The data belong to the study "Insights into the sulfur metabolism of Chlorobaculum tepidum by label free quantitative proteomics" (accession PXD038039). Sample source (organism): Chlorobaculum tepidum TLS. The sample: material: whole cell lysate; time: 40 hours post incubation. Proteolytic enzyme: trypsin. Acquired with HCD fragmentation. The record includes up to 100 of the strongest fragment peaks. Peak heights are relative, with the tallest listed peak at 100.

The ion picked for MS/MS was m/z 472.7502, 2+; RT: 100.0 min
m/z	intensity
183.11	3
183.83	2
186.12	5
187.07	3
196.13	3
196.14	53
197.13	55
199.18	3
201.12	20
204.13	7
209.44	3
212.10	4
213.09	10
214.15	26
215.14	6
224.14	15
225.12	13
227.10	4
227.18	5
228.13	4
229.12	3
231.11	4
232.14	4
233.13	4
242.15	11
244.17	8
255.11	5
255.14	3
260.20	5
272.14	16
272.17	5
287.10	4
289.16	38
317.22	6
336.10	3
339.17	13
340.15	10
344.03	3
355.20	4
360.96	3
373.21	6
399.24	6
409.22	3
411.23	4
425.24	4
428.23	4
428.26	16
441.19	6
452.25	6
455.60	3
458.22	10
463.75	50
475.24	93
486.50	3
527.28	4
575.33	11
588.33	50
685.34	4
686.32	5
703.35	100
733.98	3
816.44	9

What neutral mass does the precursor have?
First m/z − 1.00728, then × 2: 943.486 Da.

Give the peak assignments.
- y2, 289.16
- y3, 475.24
- y4, 588.33
- y5, 703.35
- y6, 816.44
- b2, 242.15
- y2-NH3, 272.14
- y3-NH3, 458.22
- y5-H2O, 685.34
- y5-NH3, 686.32
- b2-H2O, 224.14
- b2-NH3, 225.12
- b3-H2O, 339.17
- b3-NH3, 340.15
- b4-H2O, 452.25
- a2, 214.15
- precursor-H2O(2+), 463.75
- internal-LD-CO, 201.12
- internal-LD, 229.12

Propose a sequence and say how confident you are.
1) QLDLWNR | 99%

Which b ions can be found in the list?
b2.

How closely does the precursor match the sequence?
The error is -1.8 ppm relative to the theoretical m/z of 472.7511.

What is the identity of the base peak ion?
At m/z 703.35: y5, corresponding to the last 5 residues (DLWNR), charge 1+.

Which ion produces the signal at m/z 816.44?
m/z 816.44 is due to y6, that is, the last 6 residues (LDLWNR), charge 1+.